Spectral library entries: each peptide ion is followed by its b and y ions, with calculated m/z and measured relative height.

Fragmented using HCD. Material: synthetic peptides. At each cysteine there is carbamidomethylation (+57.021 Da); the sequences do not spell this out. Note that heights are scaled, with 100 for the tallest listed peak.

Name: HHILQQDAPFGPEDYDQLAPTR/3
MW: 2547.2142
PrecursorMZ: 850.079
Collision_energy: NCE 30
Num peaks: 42
175.119 15 y1
251.150 18 b4^2
275.125 4 b2
276.167 3 y2
373.219 90 y3
379.209 9 b6^2
388.209 27 b3
436.722 31 b7^2
444.257 69 y4
472.241 46 b8^2
501.293 16 b4
520.767 18 b9^2
557.341 29 y5
594.301 5 b10^2
622.812 10 b11^2
629.352 20 b5
652.810 30 y11^2
681.320 13 y12^2
685.399 41 y6
735.860 2 b13^2
754.854 3 y13^2
757.410 15 b6
793.373 8 b14^2
800.426 44 y7
803.381 44 y14^2
838.899 5 y15^2
872.437 28 b7
932.418 5 b16^2
943.474 100 b8
963.489 36 y8
996.448 5 b17^2
1040.527 4 b9
1052.990 3 b18^2
1078.516 38 y9
1088.508 4 b19^2
1187.596 20 b10
1207.559 16 y10
1244.617 23 b11
1304.612 45 y11
1361.633 47 y12
1508.702 20 y13
1605.754 9 y14

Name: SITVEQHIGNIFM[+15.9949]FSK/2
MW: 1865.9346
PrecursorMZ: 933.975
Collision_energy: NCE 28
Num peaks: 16
147.113 19 y1
201.123 45 b2
234.145 42 y2
302.171 50 b3
381.213 47 y3
401.239 16 b4
528.249 16 y4
669.337 16 y11^2
675.317 37 y5
783.393 25 y13^2
795.400 83 b7
890.459 15 y15^2
908.484 51 b8
959.466 100 y8
1072.550 48 y9
1209.609 15 y10

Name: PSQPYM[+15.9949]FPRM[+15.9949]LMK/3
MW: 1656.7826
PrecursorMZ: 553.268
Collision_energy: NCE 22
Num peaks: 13
147.113 11 y1
185.092 13 b2
313.151 16 b3
538.273 3 y4
543.269 2 y8^2
624.801 4 y9^2
673.327 100 y10^2
690.826 8 b11^2
694.374 3 y5
737.356 33 y11^2
756.346 5 b12^2
780.872 41 y12^2
791.427 2 y6

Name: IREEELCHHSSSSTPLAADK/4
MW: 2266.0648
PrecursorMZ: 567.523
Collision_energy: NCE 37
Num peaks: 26
147.113 36 y1
262.140 36 y2
270.192 3 b2
307.679 66 y6^2
329.164 3 b5^2
333.177 37 y3
404.214 94 y4
431.200 3 b10^3
460.210 7 b11^3
489.221 3 b12^3
517.298 52 y5
528.278 10 b4
534.251 13 b8^2
600.796 3 y12^2
602.780 53 b9^2
614.351 100 y6
646.296 41 b10^2
657.320 32 b5
689.812 18 b11^2
733.328 17 b12^2
770.404 16 b6
776.844 5 b13^2
802.430 4 y8
827.368 3 b14^2
930.435 17 b7
1067.494 50 b8

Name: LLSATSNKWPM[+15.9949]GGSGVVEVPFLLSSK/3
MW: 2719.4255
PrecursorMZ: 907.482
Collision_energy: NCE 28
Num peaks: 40
147.113 5 y1
227.175 35 b2
234.145 5 y2
314.207 15 b3
321.177 19 y3
385.245 3 b4
396.237 3 y7^2
434.261 12 y4
486.292 4 b5
547.345 9 y5
687.367 2 b7
694.413 3 y6
752.367 5 b15^2
791.466 100 y7
801.901 5 b16^2
815.462 7 b8
851.435 6 b17^2
860.453 25 y17^2
890.535 26 y8
915.956 4 b18^2
953.493 6 y18^2
1001.541 33 b9
1017.540 7 y19^2
1019.577 40 y9
1074.562 6 y20^2
1087.551 3 b21^2
1118.078 8 y21^2
1118.646 61 y10
1168.601 10 y22^2
1204.120 3 y23^2
1217.714 5 y11
1245.630 7 b11
1247.636 23 y24^2
1274.735 12 y12
1287.667 3 b25^2
1361.767 4 y13
1418.789 3 y14
1475.810 8 y15
1622.846 2 y16
1719.899 14 y17

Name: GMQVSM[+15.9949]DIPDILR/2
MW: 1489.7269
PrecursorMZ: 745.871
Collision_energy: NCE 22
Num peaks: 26
175.119 6 y1
189.069 4 b2
288.203 10 y2
317.128 37 b3
401.287 3 y3
416.196 22 b4
503.228 7 b5
516.314 2 y4
538.276 1 y9^2
587.810 3 y10^2
613.367 100 y5
650.264 5 b6
651.840 27 y11^2
717.360 2 y12^2
726.451 9 y6
765.291 6 b7
841.478 14 y7
878.375 46 b8
975.427 1 b9
988.513 13 y8
1075.545 57 y9
1090.454 1 b10
1174.614 20 y10
1203.538 5 b11
1302.672 2 y11
1316.622 4 b12